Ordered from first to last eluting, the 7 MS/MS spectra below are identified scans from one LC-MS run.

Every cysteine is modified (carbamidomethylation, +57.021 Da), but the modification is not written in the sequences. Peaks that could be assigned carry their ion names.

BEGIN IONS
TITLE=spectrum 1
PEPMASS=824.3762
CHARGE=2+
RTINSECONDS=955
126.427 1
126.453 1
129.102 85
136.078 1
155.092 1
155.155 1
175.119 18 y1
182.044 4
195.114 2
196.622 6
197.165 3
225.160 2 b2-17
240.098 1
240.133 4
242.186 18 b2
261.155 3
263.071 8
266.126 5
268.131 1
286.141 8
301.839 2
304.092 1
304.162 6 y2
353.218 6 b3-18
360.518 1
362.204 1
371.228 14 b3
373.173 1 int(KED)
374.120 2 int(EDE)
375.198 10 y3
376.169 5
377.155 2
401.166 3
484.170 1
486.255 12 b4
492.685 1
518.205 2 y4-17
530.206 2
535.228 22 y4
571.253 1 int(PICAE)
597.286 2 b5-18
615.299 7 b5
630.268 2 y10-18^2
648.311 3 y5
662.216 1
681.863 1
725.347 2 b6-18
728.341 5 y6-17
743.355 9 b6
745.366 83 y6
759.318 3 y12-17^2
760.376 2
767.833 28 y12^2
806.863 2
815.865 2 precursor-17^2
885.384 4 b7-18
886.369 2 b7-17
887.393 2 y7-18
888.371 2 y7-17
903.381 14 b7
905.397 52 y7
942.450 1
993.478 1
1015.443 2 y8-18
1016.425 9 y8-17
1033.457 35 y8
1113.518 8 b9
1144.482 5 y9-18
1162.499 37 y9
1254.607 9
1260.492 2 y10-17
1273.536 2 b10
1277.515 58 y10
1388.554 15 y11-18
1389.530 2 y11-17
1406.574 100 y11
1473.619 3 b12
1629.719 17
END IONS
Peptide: LKEDEQCPICAER, probability 0.99
Formula: C66H110N20O25S2 | Source protein: RING-type domain-containing protein (SMACR_03886, A0A8S8ZMA0) | Position in protein: 125-137 | Organism: Sordaria macrospora | Order not fixed by the main ion series: none

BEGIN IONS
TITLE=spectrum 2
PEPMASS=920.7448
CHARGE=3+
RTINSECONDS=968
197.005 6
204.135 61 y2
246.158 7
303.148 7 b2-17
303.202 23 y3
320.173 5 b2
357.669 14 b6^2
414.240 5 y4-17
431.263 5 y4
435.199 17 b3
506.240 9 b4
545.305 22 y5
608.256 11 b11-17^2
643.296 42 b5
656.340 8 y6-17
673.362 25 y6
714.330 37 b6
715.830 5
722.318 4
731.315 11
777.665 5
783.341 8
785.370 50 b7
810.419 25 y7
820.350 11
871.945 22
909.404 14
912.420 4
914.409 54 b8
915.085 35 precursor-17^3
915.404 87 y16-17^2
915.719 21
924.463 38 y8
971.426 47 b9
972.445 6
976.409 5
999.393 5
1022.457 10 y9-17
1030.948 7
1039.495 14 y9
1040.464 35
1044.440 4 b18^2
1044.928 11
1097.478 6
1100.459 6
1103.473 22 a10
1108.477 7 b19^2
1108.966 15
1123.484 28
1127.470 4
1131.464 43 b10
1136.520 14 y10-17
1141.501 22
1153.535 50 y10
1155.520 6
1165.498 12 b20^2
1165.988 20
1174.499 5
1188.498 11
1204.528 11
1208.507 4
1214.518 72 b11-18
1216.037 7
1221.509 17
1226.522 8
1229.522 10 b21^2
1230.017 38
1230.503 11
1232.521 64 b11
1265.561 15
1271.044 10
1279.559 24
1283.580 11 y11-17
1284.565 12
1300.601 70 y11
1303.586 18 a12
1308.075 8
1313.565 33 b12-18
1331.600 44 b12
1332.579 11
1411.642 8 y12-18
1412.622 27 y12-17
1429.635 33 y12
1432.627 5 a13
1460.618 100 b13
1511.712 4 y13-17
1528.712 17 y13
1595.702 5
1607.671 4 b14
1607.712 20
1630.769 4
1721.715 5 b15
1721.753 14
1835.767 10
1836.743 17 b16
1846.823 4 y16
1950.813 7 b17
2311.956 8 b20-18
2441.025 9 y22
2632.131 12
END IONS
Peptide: YRDAHAAEGCTVEFNDNHQNQVGK, probability 0.99
Formula: C114H170N38O41S | Source protein: Uncharacterized protein (SMACR_00075, A0A8S8ZJZ7) | Position in protein: 119-142 | Organism: Sordaria macrospora | Order not fixed by the main ion series: Y1-R2, G23-K24

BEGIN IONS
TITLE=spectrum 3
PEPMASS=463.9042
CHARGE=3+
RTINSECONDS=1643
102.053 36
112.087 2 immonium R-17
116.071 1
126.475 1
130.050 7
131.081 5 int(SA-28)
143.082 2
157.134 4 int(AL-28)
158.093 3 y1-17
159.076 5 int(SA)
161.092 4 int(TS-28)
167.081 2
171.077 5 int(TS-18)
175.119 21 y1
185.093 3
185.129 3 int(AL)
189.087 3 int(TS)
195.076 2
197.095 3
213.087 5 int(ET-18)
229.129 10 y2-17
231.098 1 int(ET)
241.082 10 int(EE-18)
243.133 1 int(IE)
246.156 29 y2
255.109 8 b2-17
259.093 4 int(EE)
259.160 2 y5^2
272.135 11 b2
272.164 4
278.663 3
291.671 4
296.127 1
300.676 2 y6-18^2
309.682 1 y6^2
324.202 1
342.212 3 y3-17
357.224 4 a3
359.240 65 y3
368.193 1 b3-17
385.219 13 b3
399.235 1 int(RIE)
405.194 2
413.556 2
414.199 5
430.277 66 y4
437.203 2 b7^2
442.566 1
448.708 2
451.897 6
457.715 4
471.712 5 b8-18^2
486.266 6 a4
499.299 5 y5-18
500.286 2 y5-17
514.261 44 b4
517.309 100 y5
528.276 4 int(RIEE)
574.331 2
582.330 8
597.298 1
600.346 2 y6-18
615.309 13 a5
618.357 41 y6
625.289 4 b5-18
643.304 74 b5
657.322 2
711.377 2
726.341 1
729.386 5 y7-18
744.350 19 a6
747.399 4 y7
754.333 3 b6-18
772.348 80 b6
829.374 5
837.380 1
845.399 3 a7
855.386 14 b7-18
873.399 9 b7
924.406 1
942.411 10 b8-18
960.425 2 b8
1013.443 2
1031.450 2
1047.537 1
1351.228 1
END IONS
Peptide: DRIEEETSALAR, probability 0.99
Formula: C56H96N18O23 | Source protein: GRIP domain-containing protein (SMACR_06837, A0A8S8ZL06) | Position in protein: 927-938 | Organism: Sordaria macrospora | Order not fixed by the main ion series: D1-R2

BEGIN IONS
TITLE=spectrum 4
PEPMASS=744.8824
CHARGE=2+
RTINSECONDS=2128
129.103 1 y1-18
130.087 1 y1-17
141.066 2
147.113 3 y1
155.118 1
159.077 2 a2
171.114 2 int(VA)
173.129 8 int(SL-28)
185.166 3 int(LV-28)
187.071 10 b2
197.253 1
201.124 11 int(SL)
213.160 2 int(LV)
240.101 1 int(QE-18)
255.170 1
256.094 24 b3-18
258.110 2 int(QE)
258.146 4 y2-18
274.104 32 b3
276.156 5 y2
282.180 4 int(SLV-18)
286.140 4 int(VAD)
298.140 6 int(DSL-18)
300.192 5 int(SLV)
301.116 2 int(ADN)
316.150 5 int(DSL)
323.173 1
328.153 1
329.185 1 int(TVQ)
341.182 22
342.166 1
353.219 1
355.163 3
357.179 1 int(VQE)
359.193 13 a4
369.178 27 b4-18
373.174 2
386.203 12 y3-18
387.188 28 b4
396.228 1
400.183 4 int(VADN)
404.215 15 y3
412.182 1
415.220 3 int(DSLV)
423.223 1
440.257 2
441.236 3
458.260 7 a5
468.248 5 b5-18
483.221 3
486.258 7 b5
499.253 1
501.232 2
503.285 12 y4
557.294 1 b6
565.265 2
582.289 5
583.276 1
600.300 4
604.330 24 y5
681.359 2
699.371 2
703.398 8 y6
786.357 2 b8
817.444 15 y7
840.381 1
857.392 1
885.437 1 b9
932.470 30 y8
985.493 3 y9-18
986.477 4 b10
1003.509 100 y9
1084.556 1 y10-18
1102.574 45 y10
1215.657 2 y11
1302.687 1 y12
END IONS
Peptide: ADSLVADNVTVQEK, probability 0.99
Formula: C62H105N17O25 | Source protein: Mannose-1-phosphate guanyltransferase (SMACR_07787, A0A8S8ZMK7) | Position in protein: 457-470 | Organism: Sordaria macrospora | Order not fixed by the main ion series: A1-D2

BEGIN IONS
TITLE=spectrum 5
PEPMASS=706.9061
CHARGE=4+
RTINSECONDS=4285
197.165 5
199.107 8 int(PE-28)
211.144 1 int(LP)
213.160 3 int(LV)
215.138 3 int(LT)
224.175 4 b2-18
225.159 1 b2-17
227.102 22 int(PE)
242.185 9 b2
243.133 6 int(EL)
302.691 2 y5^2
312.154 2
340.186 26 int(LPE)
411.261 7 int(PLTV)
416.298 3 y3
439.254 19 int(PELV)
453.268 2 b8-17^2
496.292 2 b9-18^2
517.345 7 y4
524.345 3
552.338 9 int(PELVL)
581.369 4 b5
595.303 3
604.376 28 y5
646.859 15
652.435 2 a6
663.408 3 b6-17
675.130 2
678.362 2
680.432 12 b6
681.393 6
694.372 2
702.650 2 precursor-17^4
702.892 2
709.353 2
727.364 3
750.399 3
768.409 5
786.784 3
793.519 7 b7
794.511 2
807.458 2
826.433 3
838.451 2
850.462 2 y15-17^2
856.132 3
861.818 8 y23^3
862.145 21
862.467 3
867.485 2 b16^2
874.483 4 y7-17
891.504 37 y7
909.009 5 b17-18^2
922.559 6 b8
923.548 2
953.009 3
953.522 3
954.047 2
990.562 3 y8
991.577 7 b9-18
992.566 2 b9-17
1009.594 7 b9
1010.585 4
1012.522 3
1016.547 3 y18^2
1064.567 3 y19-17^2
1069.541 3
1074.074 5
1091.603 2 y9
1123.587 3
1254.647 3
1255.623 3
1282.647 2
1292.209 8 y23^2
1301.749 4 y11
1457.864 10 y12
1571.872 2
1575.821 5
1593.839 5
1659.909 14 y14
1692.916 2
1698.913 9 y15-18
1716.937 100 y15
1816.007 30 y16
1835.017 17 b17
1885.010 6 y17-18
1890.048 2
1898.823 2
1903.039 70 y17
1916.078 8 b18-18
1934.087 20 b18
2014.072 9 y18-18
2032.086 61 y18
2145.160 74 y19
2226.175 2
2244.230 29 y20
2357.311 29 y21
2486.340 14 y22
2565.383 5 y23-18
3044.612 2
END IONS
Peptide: KLPELVLESVGSDRPLTVWTSTLKR, probability 0.99
Formula: C127H214N34O38 | Source protein: fructose-2,6-bisphosphate 2-phosphatase (SMACR_08713, A0A8S8ZIY7) | Position in protein: 260-284 | Organism: Sordaria macrospora | Order not fixed by the main ion series: K1-L2, S12-D13, P15-L16, W19-T20, L23-R25
Further peaks fit a co-eluting peptide: GTGEDFLVFVDSK [z=2] - 595.303 is y5 | 694.372 is y6 | 807.458 is y7 | 1255.623 is y11

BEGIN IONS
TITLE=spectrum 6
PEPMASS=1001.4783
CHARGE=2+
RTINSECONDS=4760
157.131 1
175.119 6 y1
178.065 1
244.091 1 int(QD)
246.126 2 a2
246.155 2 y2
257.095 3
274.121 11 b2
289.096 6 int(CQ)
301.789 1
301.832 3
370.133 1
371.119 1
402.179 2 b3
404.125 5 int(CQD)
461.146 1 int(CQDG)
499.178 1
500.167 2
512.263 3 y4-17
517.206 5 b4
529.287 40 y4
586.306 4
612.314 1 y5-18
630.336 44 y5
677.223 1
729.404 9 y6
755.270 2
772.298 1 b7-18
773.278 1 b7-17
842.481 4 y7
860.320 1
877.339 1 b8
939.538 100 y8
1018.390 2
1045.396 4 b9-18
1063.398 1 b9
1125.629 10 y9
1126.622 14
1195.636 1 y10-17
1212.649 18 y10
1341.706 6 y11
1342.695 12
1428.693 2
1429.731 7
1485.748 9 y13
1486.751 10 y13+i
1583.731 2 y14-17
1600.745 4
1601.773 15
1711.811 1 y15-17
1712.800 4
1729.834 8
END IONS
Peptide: LCQDGSESWPLVTPWAR, probability 0.99
Formula: C89H132N24O27S | Source protein: Zn(2)-C6 fungal-type domain-containing protein (SMACR_09436, A0A8S8ZFT0) | Position in protein: 504-520 | Organism: Sordaria macrospora | Order not fixed by the main ion series: L1-C2, G5-S6, P14-W15

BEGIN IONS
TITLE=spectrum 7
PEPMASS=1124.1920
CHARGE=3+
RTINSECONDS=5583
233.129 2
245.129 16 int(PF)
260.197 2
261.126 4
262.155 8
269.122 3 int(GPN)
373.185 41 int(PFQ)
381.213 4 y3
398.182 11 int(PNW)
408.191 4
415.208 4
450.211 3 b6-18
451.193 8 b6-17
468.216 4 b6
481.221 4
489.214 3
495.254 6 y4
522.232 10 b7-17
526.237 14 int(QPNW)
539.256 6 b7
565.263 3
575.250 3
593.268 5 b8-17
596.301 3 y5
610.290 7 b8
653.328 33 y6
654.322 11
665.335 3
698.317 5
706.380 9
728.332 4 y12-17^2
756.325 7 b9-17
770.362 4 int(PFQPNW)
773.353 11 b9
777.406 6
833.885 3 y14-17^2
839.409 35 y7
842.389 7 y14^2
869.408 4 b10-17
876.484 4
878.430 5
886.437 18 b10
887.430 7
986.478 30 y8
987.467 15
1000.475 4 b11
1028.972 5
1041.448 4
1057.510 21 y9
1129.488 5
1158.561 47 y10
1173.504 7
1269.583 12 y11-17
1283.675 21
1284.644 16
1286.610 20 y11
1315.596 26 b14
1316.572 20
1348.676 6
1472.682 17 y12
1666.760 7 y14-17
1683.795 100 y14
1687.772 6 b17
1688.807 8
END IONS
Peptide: AAGPNGAAYINEADPFQPNWQTAFWGTNYAK, probability 0.99
Formula: C155H212N40O46 | Source protein: FAD-binding PCMH-type domain-containing protein (SMACR_03171, A0A8S9A6Z9) | Position in protein: 632-662 | Organism: Sordaria macrospora | Order not fixed by the main ion series: A1-G6, E12-D14, P15-Q17, P18-N19, Y29-K31

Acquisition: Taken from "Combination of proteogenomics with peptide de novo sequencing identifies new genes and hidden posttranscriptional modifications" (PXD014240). The sample material stems from Sordaria macrospora. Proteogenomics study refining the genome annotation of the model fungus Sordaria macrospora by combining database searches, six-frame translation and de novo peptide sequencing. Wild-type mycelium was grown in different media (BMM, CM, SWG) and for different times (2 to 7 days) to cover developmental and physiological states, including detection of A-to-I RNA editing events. Recorded for this sample: strain: R19027 (wild type); genotype: wild type; genome: PRJNA391581; material: mycelium; time: 7 days; medium: BMM liquid medium; method: trypsin digestion, pH 8. Peptides were generated by digestion with trypsin.